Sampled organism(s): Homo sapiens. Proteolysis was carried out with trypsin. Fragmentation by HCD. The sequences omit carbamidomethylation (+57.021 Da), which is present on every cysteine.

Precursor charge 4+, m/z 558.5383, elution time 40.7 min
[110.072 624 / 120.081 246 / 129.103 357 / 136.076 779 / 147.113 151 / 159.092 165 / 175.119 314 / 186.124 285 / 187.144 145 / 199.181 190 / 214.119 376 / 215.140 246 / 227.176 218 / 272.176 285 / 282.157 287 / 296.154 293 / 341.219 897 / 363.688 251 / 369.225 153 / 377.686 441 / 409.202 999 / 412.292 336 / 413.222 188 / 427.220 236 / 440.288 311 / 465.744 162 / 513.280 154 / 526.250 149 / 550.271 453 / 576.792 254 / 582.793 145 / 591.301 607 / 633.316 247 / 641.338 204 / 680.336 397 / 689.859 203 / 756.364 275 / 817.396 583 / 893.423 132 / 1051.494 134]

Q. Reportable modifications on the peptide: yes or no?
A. No, nothing to report.

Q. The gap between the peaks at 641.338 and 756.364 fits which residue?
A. Here the gap is 115.026, a match for aspartate (D) with its residue mass of 115.027.

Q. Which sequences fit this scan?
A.
1. AERPHYVLTLSAHDQGSPPR, probability 0.99

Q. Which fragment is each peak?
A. Imm-H (110.072) | Imm-Y (136.076) | y1 (175.119) | int. LT-28 (187.144) | int. LT (215.140) | y2 (272.176) | b5^2 (296.154) | y3 (369.225) | b6^2 (377.686) | b7^2 (427.220) | y5 (513.280) | y10^2 (526.250) | y11^2 (582.793) | b5 (591.301) | y12^2 (633.316) | y6 (641.338) | y13^2 (689.859) | y7 (756.364) | y8 (893.423) | y10 (1051.494)

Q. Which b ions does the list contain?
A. b5, b6 and b7.

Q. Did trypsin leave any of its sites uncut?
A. Zero missed sites.